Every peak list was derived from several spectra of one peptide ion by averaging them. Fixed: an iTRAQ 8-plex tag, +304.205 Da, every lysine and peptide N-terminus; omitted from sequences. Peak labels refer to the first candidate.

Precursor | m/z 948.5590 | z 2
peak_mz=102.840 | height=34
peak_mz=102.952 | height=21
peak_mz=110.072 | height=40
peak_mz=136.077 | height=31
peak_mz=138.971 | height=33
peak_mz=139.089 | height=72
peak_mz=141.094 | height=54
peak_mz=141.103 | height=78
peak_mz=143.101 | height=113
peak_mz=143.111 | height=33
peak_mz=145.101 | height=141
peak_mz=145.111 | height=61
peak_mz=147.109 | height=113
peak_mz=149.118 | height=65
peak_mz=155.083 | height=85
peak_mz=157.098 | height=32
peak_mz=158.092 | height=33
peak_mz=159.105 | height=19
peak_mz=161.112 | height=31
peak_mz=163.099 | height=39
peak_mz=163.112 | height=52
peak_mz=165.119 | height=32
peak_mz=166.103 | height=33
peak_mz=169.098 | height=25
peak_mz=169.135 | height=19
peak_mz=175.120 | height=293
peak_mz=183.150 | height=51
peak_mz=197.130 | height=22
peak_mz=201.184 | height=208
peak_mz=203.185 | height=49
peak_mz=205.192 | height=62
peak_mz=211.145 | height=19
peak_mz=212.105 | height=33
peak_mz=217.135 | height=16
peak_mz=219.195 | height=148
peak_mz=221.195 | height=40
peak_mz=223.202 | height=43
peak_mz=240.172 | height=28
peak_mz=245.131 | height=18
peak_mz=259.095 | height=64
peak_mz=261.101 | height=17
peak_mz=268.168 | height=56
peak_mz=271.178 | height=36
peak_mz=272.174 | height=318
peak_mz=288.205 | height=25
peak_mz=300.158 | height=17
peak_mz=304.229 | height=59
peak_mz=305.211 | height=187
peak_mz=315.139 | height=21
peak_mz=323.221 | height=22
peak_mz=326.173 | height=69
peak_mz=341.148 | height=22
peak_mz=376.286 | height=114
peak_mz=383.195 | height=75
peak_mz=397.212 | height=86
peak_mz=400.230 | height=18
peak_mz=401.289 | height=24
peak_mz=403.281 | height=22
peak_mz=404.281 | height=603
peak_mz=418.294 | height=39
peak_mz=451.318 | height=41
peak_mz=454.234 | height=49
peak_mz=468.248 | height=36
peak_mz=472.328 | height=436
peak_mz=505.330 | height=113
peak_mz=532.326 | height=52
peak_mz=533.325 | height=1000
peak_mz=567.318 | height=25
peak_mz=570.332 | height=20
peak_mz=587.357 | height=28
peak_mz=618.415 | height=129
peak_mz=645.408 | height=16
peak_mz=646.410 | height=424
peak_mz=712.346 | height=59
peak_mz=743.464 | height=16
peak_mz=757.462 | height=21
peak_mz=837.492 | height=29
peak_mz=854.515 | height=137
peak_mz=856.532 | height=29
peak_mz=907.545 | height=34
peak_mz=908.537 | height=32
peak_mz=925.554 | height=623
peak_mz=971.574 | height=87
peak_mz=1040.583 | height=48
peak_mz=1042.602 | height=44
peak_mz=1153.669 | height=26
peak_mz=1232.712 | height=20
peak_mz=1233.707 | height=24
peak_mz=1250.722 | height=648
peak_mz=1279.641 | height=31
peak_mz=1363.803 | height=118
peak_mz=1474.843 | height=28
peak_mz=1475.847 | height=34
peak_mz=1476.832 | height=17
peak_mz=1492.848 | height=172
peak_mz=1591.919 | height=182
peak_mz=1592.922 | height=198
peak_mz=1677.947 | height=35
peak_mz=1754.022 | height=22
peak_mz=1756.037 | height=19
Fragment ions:
175.120: y1
288.205: y2
401.289: y3
472.328: y4
587.357: y5
757.462: y7
854.515: y8
925.554: y9
1040.583: y10
1153.669: y11
1250.722: y12
1363.803: y13
1492.848: y14
404.281: b1
533.325: b2
646.410: b3
743.464: b4
971.574: b6
1042.602: b7
158.092: y1-NH3
271.178: y2-NH3
570.332: y5-NH3
837.492: y8-NH3
907.545: y9-H2O
908.537: y9-NH3
1232.712: y12-H2O
1233.707: y12-NH3
1474.843: y14-H2O
376.286: a1
505.330: a2
618.415: a3
141.103: internal AP-CO
155.083: internal PG
169.098: internal AP
183.150: internal IP-CO
211.145: internal IP
268.168: internal PGI
300.158: internal IDA
326.173: internal PID
341.148: internal DAPG
383.195: internal PGID
397.212: internal PIDA
454.234: internal PGIDA
567.318: internal PGIDAL
305.211: cleaved tag
1475.847: y14-H2O isotope
1476.832: y14-H2O 2nd isotope
Leading candidate: VEIPIDAPGIDALLR (secure, 99%)
Mods: only the fixed ones
Chemical formula: C79[13C]7H146N21[15N]O25
Theoretical neutral mass: 1895.1035 Da
Intensity explained: 67%
Backbone bonds with an ion: 13 of 14
Stretches of unproven order: G9-I10

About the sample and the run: The sample is from Escherichia coli. MS2 fragmentation method: HCD.